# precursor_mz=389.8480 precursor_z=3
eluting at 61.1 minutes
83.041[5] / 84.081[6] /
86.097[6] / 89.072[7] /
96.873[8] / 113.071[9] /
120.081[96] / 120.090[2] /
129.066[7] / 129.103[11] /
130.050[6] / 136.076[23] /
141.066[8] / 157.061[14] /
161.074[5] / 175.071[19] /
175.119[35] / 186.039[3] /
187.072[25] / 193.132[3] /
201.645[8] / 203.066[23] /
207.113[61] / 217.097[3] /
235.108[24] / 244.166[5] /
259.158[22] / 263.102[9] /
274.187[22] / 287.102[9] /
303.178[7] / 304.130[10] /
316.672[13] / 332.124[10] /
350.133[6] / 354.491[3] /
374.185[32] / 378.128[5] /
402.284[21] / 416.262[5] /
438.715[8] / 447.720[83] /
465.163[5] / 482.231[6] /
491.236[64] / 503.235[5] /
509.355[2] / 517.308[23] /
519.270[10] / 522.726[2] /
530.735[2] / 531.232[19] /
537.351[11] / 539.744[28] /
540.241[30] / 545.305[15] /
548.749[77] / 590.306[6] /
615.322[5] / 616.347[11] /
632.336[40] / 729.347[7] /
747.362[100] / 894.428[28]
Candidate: AN(+0.98)SFDDDKVR (99%)
Mods: deamidation on N2
Elemental formula: C48H74N14O20
Matched intensity: 80%
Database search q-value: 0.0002
Measured neutral mass: 1166.522 Da
Assignments:
83.041[5] unknown / 84.081[6] Imm-K-17 /
86.097[6] unknown / 89.072[7] unknown /
96.873[8] unknown / 113.071[9] unknown /
120.081[96] Imm-F / 120.090[2] unknown /
129.066[7] unknown / 129.103[11] unknown /
130.050[6] unknown / 136.076[23] unknown /
141.066[8] unknown / 157.061[14] unknown /
161.074[5] unknown / 175.071[19] internal N(+0.98)S-28 /
175.119[35] y(1) / 186.039[3] unknown /
187.072[25] b(2) / 193.132[3] y(3)-17(2+) /
201.645[8] y(3)(2+) / 203.066[23] internal N(+0.98)S /
207.113[61] internal SF-28 / 217.097[3] internal SF-18 /
235.108[24] internal SF / 244.166[5] unknown /
259.158[22] y(4)(2+) / 263.102[9] internal FD /
274.187[22] y(2) / 287.102[9] unknown /
303.178[7] unknown / 304.130[10] unknown /
316.672[13] y(5)(2+) / 332.124[10] internal N(+0.98)SF-18 /
350.133[6] internal N(+0.98)SF / 354.491[3] unknown /
374.185[32] y(6)(2+) / 378.128[5] internal FDD /
402.284[21] y(3) / 416.262[5] unknown /
438.715[8] y(7)-18(2+) / 447.720[83] y(7)(2+) /
465.163[5] internal N(+0.98)SFD / 482.231[6] y(8)-18(2+) /
491.236[64] y(8)(2+) / 503.235[5] unknown /
509.355[2] unknown / 517.308[23] y(4) /
519.270[10] unknown / 522.726[2] unknown /
530.735[2] unknown / 531.232[19] unknown /
537.351[11] unknown / 539.744[28] y(9)-18(2+) /
540.241[30] y(9)-17(2+) / 545.305[15] unknown /
548.749[77] y(9)(2+) / 590.306[6] unknown /
615.322[5] unknown / 616.347[11] unknown /
632.336[40] y(5) / 729.347[7] y(6)-18 /
747.362[100] y(6) / 894.428[28] y(7)

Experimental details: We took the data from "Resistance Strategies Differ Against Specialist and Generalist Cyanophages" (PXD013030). Experimental condition: organism: Synechococcus; treatment: cyanophage infection. Enzyme used for proteolysis: trypsin. Fragmentation: HCD; instrument: Q Exactive.